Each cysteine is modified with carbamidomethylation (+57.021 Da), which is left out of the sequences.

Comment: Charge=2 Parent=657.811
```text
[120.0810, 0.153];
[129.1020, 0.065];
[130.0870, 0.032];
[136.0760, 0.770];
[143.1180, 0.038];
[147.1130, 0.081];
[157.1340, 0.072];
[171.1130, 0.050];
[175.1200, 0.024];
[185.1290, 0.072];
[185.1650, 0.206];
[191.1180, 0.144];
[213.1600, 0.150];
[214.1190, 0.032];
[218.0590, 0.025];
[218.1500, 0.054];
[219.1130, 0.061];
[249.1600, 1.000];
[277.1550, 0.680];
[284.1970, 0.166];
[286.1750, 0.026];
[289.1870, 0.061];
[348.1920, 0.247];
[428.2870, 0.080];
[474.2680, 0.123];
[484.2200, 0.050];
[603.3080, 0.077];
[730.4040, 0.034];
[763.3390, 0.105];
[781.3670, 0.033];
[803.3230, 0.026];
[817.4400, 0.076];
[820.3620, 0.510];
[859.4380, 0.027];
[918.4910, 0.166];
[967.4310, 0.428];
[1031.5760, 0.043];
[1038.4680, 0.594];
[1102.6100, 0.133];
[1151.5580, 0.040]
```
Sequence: YLAFGCEGQAAK
P(correct): 99%
Modifications: only the fixed ones; Formula: C58H87N15O18S; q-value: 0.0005; Protein: Fructose-1,6-bisphosphate aldolase (fba, A0AAW9D4J3); Species: Burkholderia thailandensis; Neutral mass: 1313.607 Da; Order not shown by the fragments: G8-Q9
Fragment annotation:
- a2, 249.1600
- imm(Y), 136.0760
- b2, 277.1550
- y10, 1038.4680
- y8, 820.3620
- y9, 967.4310
- b3, 348.1920
- imm(F), 120.0810
- internal AF-CO, 191.1180
- y5, 474.2680
- y7, 763.3390
- y1, 147.1130
- y6, 603.3080
- internal LA-CO, 157.1340
- internal LA, 185.1290
- y1-H2O, 129.1020
- internal AF, 219.1130
- y3, 289.1870
- y2, 218.1500
- y9²⁺, 484.2200
- y11, 1151.5580
- y1-NH3, 130.0870
- internal GC, 218.0590

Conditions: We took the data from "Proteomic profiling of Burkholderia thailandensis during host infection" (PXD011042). Species listed for the study: Homo sapiens and Burkholderia thailandensis. Sample details: extract: total lysate (input); fraction: gel band 9. Digestion of the proteins employed trypsin. Measured on Q Exactive.